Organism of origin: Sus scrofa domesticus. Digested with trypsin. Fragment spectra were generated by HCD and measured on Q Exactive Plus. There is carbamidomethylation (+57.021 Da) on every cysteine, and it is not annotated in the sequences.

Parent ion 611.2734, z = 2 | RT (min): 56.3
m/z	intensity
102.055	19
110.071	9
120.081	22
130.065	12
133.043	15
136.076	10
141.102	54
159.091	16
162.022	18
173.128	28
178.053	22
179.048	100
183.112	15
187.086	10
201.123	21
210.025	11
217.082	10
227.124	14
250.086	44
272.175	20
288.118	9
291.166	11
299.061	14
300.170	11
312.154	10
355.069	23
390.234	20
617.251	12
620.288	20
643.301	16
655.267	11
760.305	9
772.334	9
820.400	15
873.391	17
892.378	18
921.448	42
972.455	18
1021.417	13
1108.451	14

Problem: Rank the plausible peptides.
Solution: {"LSEAGFHMVAC": "99%"}

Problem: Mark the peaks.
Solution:
mz,ion
179.05,y1
250.09,y2
617.25,y5
892.38,y8
1021.42,y9
1108.45,y10
201.12,b2
873.39,b8
972.46,b9
183.11,b2-H2O
312.15,b3-H2O
173.13,a2
217.08,internal SE
288.12,internal SEA
102.06,immonium E
110.07,immonium H
120.08,immonium F
133.04,immonium C(cam)

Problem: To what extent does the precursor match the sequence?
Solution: +0.4 ppm, based on a calculated m/z of 611.2732.

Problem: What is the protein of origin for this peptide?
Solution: BTB domain-containing protein (A0A8D0U821), residues 287 to 297; the same sequence is also encoded elsewhere (other genes: 8).

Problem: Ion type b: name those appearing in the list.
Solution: b2, b8 and b9.

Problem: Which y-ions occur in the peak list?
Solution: y1, y2, y5, y8, y9 and y10.